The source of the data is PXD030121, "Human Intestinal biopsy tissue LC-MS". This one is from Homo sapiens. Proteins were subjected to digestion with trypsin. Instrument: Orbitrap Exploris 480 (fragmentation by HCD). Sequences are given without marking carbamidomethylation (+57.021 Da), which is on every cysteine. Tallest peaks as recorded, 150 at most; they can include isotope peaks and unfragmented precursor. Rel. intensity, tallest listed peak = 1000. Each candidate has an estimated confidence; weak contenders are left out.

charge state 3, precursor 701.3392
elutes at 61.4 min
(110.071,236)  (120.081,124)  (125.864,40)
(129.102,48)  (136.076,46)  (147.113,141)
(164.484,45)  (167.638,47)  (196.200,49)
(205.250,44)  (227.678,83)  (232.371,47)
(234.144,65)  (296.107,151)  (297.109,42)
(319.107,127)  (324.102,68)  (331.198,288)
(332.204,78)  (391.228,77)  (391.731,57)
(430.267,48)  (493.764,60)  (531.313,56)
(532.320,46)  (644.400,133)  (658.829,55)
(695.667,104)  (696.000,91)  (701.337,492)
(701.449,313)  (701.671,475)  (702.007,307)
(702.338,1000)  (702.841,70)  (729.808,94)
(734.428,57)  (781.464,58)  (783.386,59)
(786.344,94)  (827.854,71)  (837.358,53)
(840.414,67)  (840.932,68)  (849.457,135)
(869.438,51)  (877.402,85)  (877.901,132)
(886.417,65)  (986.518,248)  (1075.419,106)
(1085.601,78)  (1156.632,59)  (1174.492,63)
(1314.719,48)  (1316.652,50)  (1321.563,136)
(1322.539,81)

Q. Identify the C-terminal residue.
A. Lysine, symbol K.

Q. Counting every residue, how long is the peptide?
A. It has 18 residues.

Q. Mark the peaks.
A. 147.113 [y1], 234.144 [y2], 331.198 [y3], 430.267 [y4], 531.313 [y5], 644.400 [y6], 781.464 [y7], 391.228 [y7 2+], 840.414 [y15 2+], 324.102 [b2], 1075.419 [b9], 1174.492 [b10], 1321.563 [b11], 729.808 [b12 2+], 786.344 [b13 2+], 886.417 [b15 2+], 129.102 [y1-H2O], 827.854 [b14-H2O 2+], 877.402 [b15-H2O 2+], 296.107 [a2], 695.667 [precursor-NH3 3+], 701.337 [precursor 3+], 110.071 [immonium H], 120.081 [immonium F], 136.076 [immonium Y], 297.109 [a2 isotope], 332.204 [y3 isotope], 391.731 [y7 2+ isotope], 696.000 [precursor-NH3 3+ isotope], 701.671 [precursor 3+ isotope], 702.007 [precursor 3+ 2nd isotope], 877.901 [b15-H2O 2+ isotope]

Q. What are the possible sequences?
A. CYVDHLDGDVFHLTVPSK
Estimated confidence: high